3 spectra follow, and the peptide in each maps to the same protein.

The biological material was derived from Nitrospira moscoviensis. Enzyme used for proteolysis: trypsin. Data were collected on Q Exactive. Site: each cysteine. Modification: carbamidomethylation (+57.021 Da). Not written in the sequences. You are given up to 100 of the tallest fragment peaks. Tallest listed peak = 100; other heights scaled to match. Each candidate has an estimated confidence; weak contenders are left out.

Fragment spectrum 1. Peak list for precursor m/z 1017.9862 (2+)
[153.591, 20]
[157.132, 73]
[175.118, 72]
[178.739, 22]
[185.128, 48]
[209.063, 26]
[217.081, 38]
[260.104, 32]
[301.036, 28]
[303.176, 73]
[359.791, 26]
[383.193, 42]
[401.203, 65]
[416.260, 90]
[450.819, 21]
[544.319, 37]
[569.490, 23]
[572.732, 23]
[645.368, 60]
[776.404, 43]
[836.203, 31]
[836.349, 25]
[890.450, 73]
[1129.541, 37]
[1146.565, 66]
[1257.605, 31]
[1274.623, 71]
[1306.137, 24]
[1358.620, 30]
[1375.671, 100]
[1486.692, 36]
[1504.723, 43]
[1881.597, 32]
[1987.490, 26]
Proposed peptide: AIDTMQTQQQNMTQLQR [99%]
Peak labels: y(11) at 1375.671; y(3) at 416.260; a(2) at 157.132; y(2) at 303.176; y(7) at 890.450; y(1) at 175.118; y(10) at 1274.623; y(9) at 1146.565; b(4) at 401.203; y(5) at 645.368; b(2) at 185.128; y(6) at 776.404; b(4)-H2O at 383.193; internal DT at 217.081; y(4) at 544.319; y(9)-NH3 at 1129.541; y(12)-NH3 at 1486.692; internal MQ at 260.104; y(10)-NH3 at 1257.605

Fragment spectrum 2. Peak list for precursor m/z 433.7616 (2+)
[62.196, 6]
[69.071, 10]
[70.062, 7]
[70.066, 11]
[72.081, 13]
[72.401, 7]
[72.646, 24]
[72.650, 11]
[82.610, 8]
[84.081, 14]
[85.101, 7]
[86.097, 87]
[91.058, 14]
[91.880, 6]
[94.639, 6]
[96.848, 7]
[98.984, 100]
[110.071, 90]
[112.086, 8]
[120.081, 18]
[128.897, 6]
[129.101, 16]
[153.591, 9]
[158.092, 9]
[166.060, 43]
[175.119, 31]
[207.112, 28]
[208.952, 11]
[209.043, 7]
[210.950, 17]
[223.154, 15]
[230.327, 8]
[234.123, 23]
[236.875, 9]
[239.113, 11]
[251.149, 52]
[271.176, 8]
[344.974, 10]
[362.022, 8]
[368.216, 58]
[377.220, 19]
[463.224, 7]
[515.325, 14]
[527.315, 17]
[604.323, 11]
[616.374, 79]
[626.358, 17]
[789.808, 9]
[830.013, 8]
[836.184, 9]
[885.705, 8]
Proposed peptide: IHTVQIR [95%]
Peak labels: H immonium at 110.071; L/I immonium at 86.097; y(5) at 616.374; y(6)-H2O++ at 368.216; b(2) at 251.149; y(1) at 175.119; y(6)++ at 377.220; a(2) at 223.154; y(4) at 515.325; V immonium at 72.081; internal HT at 239.113; y(1)-NH3 at 158.092; y(2)-NH3 at 271.176; R-NH3 immonium at 112.086

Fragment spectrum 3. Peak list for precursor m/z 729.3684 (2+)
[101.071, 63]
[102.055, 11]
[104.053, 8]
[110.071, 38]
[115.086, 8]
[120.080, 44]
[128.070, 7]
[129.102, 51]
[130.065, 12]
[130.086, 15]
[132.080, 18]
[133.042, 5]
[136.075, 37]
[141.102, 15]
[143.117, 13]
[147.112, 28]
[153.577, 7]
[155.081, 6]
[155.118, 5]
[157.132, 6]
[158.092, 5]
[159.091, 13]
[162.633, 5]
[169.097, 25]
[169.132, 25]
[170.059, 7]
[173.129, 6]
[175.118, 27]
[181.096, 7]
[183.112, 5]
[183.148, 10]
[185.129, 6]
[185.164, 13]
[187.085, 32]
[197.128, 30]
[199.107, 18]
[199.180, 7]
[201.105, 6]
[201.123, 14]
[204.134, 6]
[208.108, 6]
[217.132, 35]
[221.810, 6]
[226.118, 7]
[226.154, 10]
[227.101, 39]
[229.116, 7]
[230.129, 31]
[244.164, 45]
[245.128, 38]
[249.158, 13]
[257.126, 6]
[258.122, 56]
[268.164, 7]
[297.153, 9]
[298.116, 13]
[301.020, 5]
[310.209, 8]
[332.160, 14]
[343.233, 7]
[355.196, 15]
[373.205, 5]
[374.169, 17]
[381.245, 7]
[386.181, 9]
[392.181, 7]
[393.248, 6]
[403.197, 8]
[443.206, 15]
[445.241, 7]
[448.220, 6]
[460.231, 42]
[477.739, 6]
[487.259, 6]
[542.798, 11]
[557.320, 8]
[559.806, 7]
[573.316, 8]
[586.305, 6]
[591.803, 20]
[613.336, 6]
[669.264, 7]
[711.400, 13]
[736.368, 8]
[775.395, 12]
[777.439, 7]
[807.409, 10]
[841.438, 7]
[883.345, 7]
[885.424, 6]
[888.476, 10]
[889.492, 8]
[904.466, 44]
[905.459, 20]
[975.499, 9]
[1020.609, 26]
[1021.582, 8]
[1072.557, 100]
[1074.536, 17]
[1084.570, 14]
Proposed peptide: AWQPAPAYLPGMR [99%]
Peak labels: y(10) at 1072.557; Q immonium at 101.071; b(2) at 258.122; y(8) at 904.466; y(4) at 460.231; Y immonium at 136.075; a(2) at 230.129; y(1) at 175.118; y(4)-NH3 at 443.206; internal PAY at 332.160; W immonium at 159.091; y(7) at 807.409; b(3) at 386.181; internal QPA at 297.153; y(9) at 975.499; M immonium at 104.053; y(6) at 736.368; y(5) at 573.316; internal APAY at 403.197; internal PAYL at 445.241; internal LPG at 268.164; b(8) at 885.424; y(1)-NH3 at 158.092
Likely also present: FPEPVIAM[Oxidation]AIEPK, charge 2, m/z 729.39; its peaks: y(1) at 147.112; y(2) at 244.164; b(2) at 245.128; y(3) at 373.205; b(3) at 374.169; y(7) at 775.395; y(8) at 888.476

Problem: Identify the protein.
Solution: Uncharacterized protein (NITMOv2_2498, A0A0K2GD89).

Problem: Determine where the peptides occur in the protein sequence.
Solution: IHTVQIR (68-74), AWQPAPAYLPGMR (142-154), AIDTMQTQQQNMTQLQR (219-235).

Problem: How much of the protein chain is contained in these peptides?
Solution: They cover 37 of 430 residues (9%).